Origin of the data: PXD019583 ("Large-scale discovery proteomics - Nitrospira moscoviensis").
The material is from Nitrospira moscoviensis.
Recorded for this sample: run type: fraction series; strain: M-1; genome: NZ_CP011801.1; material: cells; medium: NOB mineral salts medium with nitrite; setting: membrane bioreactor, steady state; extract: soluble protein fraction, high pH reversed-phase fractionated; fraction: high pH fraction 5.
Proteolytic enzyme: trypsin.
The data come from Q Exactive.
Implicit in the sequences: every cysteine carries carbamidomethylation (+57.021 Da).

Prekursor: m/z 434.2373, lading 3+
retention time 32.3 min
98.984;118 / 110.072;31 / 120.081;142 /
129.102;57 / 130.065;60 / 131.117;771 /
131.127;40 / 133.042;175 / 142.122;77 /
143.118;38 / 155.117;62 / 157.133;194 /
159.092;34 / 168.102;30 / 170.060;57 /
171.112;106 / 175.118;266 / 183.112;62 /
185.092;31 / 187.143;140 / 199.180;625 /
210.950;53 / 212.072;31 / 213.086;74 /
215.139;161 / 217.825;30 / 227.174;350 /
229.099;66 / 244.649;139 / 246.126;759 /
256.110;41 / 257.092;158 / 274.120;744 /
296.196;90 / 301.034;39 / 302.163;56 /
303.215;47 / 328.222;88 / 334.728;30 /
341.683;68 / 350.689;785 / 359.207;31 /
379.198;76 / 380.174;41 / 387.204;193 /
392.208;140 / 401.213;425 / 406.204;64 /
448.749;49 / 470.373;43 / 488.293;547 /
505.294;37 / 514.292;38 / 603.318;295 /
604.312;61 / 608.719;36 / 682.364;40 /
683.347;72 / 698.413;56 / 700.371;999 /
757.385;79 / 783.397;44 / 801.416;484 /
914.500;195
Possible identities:
#1 LCLITPDGQKR 0.99
Modified residues: only the fixed ones
Chemical formula: C55H97N17O17S
Mass error: -5.2 ppm
Matched intensity: 74%
Source protein: Protein TolB (tolB, A0A0K2GGW8)
Organism: Nitrospira moscoviensis
Residues whose order the peaks leave open: L1-C2, G8-Q9
What each peak is:
| m/z | ion |
|---|---|
| 133.04 | immonium C(cam) |
| 175.12 | y1 |
| 185.09 | int(PD-CO) |
| 187.14 | int(IT-CO) |
| 199.18 | int(LI-CO) |
| 213.09 | int(PD) |
| 215.14 | int(IT) |
| 227.17 | int(LI) |
| 244.65 | y4²⁺ |
| 246.13 | a2 |
| 256.11 | b2-H2O |
| 274.12 | b2 |
| 302.16 | y5²⁺ |
| 303.22 | y2 |
| 328.22 | int(LIT) |
| 341.68 | y6-H2O²⁺ |
| 350.69 | y6²⁺ |
| 359.21 | a3 |
| 387.20 | b3 |
| 392.21 | y7-H2O²⁺ |
| 401.21 | y7²⁺ |
| 448.75 | y8-H2O²⁺ |
| 488.29 | y4 |
| 505.29 | y9-H2O²⁺ |
| 514.29 | y9²⁺ |
| 603.32 | y5 |
| 682.36 | y6-H2O |
| 683.35 | y6-NH3 |
| 700.37 | y6 |
| 801.42 | y7 |
| 914.50 | y8 |